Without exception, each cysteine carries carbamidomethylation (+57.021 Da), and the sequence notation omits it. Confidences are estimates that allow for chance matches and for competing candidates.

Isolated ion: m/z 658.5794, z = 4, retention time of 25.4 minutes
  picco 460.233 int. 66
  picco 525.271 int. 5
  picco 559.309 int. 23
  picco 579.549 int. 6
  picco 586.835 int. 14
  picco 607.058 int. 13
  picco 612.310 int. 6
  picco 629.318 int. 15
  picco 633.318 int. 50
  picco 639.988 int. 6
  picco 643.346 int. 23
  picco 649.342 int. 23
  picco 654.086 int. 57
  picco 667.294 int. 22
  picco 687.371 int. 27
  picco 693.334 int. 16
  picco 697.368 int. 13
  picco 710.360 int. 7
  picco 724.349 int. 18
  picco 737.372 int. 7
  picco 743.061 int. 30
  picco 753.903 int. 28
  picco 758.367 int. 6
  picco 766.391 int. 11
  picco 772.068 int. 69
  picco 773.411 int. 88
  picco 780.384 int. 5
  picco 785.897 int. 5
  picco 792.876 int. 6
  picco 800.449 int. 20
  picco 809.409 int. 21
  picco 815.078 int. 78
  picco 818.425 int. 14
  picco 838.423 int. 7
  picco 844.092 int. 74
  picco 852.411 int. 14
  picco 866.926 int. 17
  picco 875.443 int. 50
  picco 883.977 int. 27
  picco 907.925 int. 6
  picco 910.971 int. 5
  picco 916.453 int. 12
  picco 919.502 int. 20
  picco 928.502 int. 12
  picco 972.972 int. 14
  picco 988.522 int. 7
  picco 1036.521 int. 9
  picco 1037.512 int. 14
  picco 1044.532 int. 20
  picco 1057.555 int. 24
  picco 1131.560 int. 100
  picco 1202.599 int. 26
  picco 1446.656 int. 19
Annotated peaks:
460.23  y4
559.31  y5 +V
687.37  y6 +Q
800.45  y7 +L
928.50  y8 +Q
1057.56  y9 +E
697.37  y17 3+
743.06  y18 3+ +H
772.07  y19 3+ +S
815.08  y20 3+ +E
844.09  y21 3+ +S
633.32  y21 4+
667.29  b11 2+
1446.66  b12 +L
852.41  b14 2+ +KE
972.97  b16 2+ +QL
1036.52  y17-H2O 2+
907.93  b15-NH3 2+
654.09  prec-H2O 4+
Match: TSESHEERFTELKEQLQVPSEK - 99%
Formula: C112H179N31O42 | Precursor error: +2.3 ppm | Share of listed intensity explained: 49% | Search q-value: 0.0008 | Order not shown by the fragments: E6-E11, P19-K22

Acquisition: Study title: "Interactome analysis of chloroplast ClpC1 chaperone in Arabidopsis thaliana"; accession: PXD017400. Sampled organism(s): Arabidopsis thaliana. Digested with trypsin. The measurements were made on Q Exactive.